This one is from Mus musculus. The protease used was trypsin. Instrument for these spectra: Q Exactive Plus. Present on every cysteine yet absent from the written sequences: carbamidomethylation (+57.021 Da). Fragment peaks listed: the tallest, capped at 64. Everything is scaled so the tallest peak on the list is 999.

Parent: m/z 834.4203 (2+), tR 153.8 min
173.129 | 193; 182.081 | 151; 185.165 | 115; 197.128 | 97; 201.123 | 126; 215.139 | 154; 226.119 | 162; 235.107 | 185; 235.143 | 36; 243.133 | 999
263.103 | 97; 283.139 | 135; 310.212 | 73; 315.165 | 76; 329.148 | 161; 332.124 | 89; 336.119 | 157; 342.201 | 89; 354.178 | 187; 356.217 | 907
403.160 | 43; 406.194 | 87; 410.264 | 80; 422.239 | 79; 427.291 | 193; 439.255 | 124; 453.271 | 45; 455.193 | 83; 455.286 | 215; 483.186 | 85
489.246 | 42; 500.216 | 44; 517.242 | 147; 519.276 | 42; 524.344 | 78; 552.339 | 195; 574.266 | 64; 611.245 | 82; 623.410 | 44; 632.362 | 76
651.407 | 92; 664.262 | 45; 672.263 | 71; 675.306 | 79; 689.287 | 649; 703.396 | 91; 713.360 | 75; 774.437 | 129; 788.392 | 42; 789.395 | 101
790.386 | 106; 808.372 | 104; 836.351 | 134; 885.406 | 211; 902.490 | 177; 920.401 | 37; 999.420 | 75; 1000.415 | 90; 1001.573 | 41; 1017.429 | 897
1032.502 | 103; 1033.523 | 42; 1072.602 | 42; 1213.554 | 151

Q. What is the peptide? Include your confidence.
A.
#1 LELVPVPQGAYGDFY: 99%

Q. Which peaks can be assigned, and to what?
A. 243.133 -> b2, 356.217 -> b3, 1017.429 -> y9, 455.286 -> b4, 552.339 -> b5, 427.291 -> a4, 354.178 -> internal-PQGA, 235.107 -> internal-AY, 226.119 -> internal-PQ, 329.148 -> y2, 336.119 -> internal-YGD, 215.139 -> a2, 1213.554 -> y11, 182.081 -> y1, 517.242 -> internal-PQGAY, 283.139 -> internal-PQG, 439.255 -> internal-ELVP, 197.128 -> internal-VP, 263.103 -> internal-DF, 651.407 -> b6, 1000.415 -> y9-H2O iso1, 342.201 -> internal-ELV, 483.186 -> y4-H2O, 422.239 -> internal-PVPQ, 524.344 -> a5, 999.420 -> y9-H2O, 310.212 -> internal-LVP, 664.262 -> y5, 623.410 -> a6

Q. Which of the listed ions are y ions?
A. y1, y2, y5, y9 and y11.